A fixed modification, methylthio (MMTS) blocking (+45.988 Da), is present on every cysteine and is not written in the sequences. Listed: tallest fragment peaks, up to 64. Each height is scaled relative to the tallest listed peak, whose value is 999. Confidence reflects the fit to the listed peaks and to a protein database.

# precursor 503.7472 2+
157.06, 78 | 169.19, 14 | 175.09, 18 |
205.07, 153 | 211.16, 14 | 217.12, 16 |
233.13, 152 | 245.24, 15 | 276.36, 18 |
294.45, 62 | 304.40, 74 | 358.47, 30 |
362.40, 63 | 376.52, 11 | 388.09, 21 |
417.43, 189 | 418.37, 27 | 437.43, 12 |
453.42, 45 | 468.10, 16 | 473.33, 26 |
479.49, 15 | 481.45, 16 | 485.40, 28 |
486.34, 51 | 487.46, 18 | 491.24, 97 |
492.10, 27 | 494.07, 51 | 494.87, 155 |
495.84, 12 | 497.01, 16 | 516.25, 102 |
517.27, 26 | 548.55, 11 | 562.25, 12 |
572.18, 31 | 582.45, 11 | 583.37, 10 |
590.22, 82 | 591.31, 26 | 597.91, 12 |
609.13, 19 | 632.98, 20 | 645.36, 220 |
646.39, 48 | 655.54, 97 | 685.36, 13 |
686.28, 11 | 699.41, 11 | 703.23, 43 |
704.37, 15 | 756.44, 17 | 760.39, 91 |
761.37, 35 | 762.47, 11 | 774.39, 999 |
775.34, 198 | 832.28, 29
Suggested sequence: TMEEVIER
Estimated probability: 99%
PTMs: none
Molecular formula: C41H71N11O16S
Bond coverage: 7 of 7
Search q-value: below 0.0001
From protein: Aldehyde dehydrogenase domain-containing protein (BEMITA_LOCUS203, A0AAI8Y605)
Position in protein: 403-410
Protein's organism: Bemisia tabaci
Precursor neutral mass: 1005.480 Da
Interpreted peaks: 157.06 [y1-18], 205.07 [a2], 233.13 [b2], 304.40 [y2], 417.43 [y3], 418.37 [y3 iso1], 453.42 [y7^2+], 473.33 [b4-18], 491.24 [b4], 492.10 [b4 iso1], 494.87 [p-18^2+], 516.25 [y4], 517.27 [y4 iso1], 572.18 [b5-18], 590.22 [b5], 591.31 [b5 iso1], 645.36 [y5], 646.39 [y5 iso1], 703.23 [b6], 704.37 [b6 iso1], 774.39 [y6], 775.34 [y6 iso1], 832.28 [b7]

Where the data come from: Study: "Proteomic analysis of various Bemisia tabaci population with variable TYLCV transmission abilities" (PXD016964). Source organism: Bemisia tabaci. Sample conditions: material: whole adult insects; medium: cotton seedlings. Proteolysis: trypsin. The instrument was LTQ Orbitrap Velos. Expect fragment mass errors of up to 0.5 m/z.